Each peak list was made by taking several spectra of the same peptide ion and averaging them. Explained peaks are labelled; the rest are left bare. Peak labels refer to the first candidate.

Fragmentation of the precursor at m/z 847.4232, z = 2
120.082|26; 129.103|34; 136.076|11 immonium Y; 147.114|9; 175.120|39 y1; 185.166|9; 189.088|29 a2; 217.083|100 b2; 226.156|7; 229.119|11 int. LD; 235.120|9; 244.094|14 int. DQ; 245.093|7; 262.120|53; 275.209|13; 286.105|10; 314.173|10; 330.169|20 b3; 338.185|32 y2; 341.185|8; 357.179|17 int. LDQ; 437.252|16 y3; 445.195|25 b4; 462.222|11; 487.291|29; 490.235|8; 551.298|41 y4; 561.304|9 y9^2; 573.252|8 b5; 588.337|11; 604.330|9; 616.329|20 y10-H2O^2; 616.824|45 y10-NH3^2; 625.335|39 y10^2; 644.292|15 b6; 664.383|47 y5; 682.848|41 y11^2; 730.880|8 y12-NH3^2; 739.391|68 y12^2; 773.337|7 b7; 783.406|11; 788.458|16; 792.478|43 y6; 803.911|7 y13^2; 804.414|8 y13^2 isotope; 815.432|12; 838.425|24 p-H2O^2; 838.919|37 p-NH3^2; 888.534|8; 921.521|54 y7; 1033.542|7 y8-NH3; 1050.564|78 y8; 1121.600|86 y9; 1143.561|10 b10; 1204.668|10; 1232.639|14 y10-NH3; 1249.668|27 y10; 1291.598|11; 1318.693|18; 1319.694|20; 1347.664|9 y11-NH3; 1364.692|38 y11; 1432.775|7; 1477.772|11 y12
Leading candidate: SELDQAEEKLNVYR
Confidence in the match: 99%
PTMs: none
Elemental formula: C72H116N20O27
Bonds covered: 13 of 13
Protein match: Tyrosine-protein kinase etk (etk, P38134)
Order taken from the database: none

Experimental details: Origin (species): Escherichia coli. The peptide ions were fragmented by HCD.